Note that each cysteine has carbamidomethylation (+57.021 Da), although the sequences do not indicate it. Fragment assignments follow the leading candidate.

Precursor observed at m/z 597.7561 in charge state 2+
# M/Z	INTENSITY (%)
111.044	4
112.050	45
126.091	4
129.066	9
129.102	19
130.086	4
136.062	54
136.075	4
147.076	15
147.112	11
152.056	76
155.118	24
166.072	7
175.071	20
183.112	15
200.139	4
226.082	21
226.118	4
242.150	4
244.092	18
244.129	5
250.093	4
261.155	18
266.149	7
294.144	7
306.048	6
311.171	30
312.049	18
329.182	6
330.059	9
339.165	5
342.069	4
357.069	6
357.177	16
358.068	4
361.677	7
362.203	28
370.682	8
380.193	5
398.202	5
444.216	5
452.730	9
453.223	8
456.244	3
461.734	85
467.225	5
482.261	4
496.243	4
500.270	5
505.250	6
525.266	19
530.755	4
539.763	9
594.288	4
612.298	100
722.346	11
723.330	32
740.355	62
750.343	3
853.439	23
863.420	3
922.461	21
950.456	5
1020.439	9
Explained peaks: y1 +K = 147.112, y2 +N = 261.155, y3 +T = 362.203, y4 +Y = 525.266, y5 +S = 612.298, y6 +Q = 740.355, y6^2 = 370.682, y7 +L = 853.439, y8 +S(ph) = 1020.439, b2 +SS = 175.071, b3 +S(ph) = 342.069, y1-H2O = 129.102, y1-NH3 = 130.086, y2-NH3 = 244.129, y5-H2O = 594.288, y6-H2O = 722.346, y6-NH3 = 723.330, y6-H2O^2 = 361.677, y8-H3PO4 = 922.461, y8-H3PO4^2 = 461.734, y9-H3PO4^2 = 505.250, b3-H3PO4 = 244.092, b4-H3PO4 = 357.177, a2 = 147.076, LQ internal = 242.150, LQS-H2O internal = 311.171, LQS internal = 329.182, imm. Y = 136.075
What it could be:
1. SSS(ph)LQSYTNK: 99%
PTMs: phosphorylation on S3
Elemental formula: C46H76N13O22P
Calculated monoisotopic mass: 1193.4965 Da
Precursor mass error: +0.9 ppm
Bond coverage: 8 of 9
Order not shown by the fragments: none

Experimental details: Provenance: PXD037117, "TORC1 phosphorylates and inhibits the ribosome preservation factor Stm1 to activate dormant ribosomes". Organisms in this study: Saccharomyces cerevisiae and Homo sapiens. Sample conditions: extract: phosphopeptides (Fe(III)-IMAC enrichment). Instrument for these spectra: Orbitrap Fusion Lumos.